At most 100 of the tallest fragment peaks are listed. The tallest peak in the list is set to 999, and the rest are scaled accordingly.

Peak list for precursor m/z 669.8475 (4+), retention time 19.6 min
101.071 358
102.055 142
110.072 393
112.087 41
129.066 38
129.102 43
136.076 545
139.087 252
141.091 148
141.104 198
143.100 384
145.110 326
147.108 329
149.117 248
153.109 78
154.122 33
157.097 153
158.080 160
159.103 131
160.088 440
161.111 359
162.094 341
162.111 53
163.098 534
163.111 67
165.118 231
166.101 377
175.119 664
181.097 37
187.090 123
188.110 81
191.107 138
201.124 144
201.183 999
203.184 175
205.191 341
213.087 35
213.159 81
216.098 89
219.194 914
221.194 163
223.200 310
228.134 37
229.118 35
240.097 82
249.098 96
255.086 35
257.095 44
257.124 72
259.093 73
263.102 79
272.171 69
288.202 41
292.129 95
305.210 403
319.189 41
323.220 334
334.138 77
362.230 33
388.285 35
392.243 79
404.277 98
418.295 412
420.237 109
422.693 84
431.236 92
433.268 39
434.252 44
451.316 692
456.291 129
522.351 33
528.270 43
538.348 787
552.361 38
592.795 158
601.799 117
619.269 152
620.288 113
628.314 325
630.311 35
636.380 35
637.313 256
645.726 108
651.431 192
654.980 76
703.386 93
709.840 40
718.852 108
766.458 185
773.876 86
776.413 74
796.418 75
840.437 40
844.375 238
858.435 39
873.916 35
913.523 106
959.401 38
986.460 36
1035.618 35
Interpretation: [iTRAQ8plex]-TTVDHSQEAYQQAFDISK[iTRAQ8plex] (confidence 0.90)
Monoisotopic mass: 2675.3652 Da | Precursor mass error: -1.6 ppm | Species: Acanthochromis polyacanthus | Observed mass: 2675.361 Da | Order taken from the database: T1-E8, Q11-A13
Ions assigned:
451.316 → y1
538.348 → y2
651.431 → y3
766.458 → y4
913.523 → y5
601.799 → b8++
637.313 → b9++
718.852 → b10++
703.386 → b4-H2O
528.270 → b7-H2O++
592.795 → b8-H2O++
628.314 → b9-H2O++
709.840 → b10-H2O++
773.876 → b11-H2O++
873.916 → b13-NH3++
334.138 → internal AFD
101.071 → Q immonium
102.055 → E immonium
110.072 → H immonium
136.076 → Y immonium
305.210 → intact tag

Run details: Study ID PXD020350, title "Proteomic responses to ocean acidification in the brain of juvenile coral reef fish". Derived from Acanthochromis polyacanthus. Experimental condition: material: whole brain; time: juvenile, 5 weeks old; extract: protein, tryptic peptides, SCX fractionated; mixed channels: control and elevated CO2 (short-term, long-term, inter-generational) for sensitive and tolerant parental phenotypes. Protease used: trypsin. Instrument | Q Exactive HF.